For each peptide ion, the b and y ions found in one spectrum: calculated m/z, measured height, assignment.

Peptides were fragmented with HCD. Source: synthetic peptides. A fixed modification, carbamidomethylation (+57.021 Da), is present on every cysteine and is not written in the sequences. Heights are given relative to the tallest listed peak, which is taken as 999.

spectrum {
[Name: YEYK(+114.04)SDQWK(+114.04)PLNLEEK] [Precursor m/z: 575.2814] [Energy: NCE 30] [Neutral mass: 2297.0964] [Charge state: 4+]
* 1028.432 [70] "b7"
* 921.971 [40] "y13^2"
* 900.373 [50] "b6"
* 842.462 [999] "y7"
* 800.902 [30] "y12^2"
* 785.346 [40] "b5"
* 745.409 [140] "y6"
* 728.828 [40] "b9^2"
* 698.314 [30] "b4"
* 635.843 [120] "y9^2"
* 632.325 [450] "y5"
* 594.281 [30] "b12^3"
* 542.803 [150] "y8^2"
* 518.282 [300] "y4"
* 486.221 [40] "b9^3"
* 456.177 [30] "b3"
* 450.690 [20] "b6^2"
* 421.735 [200] "y7^2"
* 405.198 [140] "y3"
* 349.661 [20] "b4^2"
* 293.113 [460] "b2"
* 276.155 [140] "y2"
* 259.645 [30] "y4^2"
* 147.113 [140] "y1"
}

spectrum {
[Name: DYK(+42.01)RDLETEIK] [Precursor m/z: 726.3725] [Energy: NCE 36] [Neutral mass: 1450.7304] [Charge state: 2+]
* 1305.632 [80] "b10"
* 1192.548 [999] "b9"
* 1173.647 [20] "y9"
* 1063.505 [190] "b8"
* 1003.542 [20] "y8"
* 962.458 [350] "b7"
* 847.441 [60] "y7"
* 833.415 [140] "b6"
* 732.414 [40] "y6"
* 720.331 [190] "b5"
* 668.859 [80] "y10^2"
* 619.330 [20] "y5"
* 605.304 [90] "b4"
* 532.256 [70] "b8^2"
* 490.287 [90] "y4"
* 481.733 [60] "b7^2"
* 449.203 [70] "b3"
* 417.211 [30] "b6^2"
* 389.239 [30] "y3"
* 360.669 [20] "b5^2"
* 279.098 [30] "b2"
* 260.197 [350] "y2"
* 147.113 [509] "y1"
}

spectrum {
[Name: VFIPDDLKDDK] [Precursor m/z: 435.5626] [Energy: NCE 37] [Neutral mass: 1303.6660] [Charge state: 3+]
* 945.452 [619] "y8"
* 848.400 [819] "y7"
* 733.373 [460] "y6"
* 618.346 [559] "y5"
* 505.262 [559] "y4"
* 473.230 [769] "y8^2"
* 424.703 [50] "y7^2"
* 377.167 [669] "y3"
* 367.190 [50] "y6^2"
* 309.676 [40] "y5^2"
* 262.140 [999] "y2"
* 247.144 [639] "b2"
* 147.113 [400] "y1"
}

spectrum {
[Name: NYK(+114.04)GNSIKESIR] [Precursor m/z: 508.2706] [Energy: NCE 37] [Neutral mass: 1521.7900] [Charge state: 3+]
* 1245.691 [20] "y10"
* 1003.553 [370] "y9"
* 946.532 [140] "y8"
* 832.489 [200] "y7"
* 745.457 [190] "y6"
* 704.881 [70] "y11^2"
* 632.373 [999] "y5"
* 623.349 [310] "y10^2"
* 520.251 [60] "b3"
* 504.278 [709] "y4"
* 502.280 [559] "y9^2"
* 473.769 [70] "y8^2"
* 416.748 [90] "y7^2"
* 375.235 [350] "y3"
* 373.232 [30] "y6^2"
* 316.690 [120] "y5^2"
* 288.203 [50] "y2"
* 278.114 [40] "b2"
* 175.119 [270] "y1"
}

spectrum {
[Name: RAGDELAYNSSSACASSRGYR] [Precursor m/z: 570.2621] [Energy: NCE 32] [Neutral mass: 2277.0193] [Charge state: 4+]
* 942.419 [40] "b18^2"
* 876.421 [180] "b8"
* 818.860 [140] "y15^2"
* 783.342 [370] "y14^2"
* 713.358 [999] "b7"
* 701.810 [939] "y13^2"
* 684.301 [110] "y19^3"
* 644.789 [729] "y12^2"
* 642.321 [500] "b6"
* 601.273 [609] "y11^2"
* 557.757 [410] "y10^2"
* 539.252 [40] "b10^2"
* 529.237 [569] "b5"
* 514.241 [170] "y9^2"
* 478.722 [70] "y8^2"
* 400.194 [120] "b4"
* 398.707 [40] "y7^2"
* 357.182 [60] "b7^2"
* 265.122 [40] "b5^2"
* 175.119 [90] "y1"
}

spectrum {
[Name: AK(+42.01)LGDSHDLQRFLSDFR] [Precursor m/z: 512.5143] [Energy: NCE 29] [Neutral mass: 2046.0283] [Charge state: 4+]
* 903.450 [30] "y15^2"
* 846.908 [230] "y14^2"
* 818.397 [70] "y13^2"
* 784.399 [30] "y6"
* 760.884 [100] "y12^2"
* 717.368 [90] "y11^2"
* 659.338 [100] "y16^3"
* 648.838 [270] "y10^2"
* 637.330 [20] "y5"
* 602.636 [999] "y15^3"
* 591.325 [130] "y9^2"
* 575.957 [20] "b15^3"
* 564.941 [539] "y14^3"
* 545.934 [70] "y13^3"
* 534.783 [30] "y8^2"
* 527.282 [20] "b5"
* 524.246 [30] "y4"
* 508.604 [20] "b13^3"
* 507.592 [260] "y12^3"
* 478.581 [60] "y11^3"
* 470.754 [10] "y7^2"
* 355.234 [50] "b3"
* 322.187 [789] "y2"
* 242.150 [450] "b2"
* 175.119 [20] "y1"
}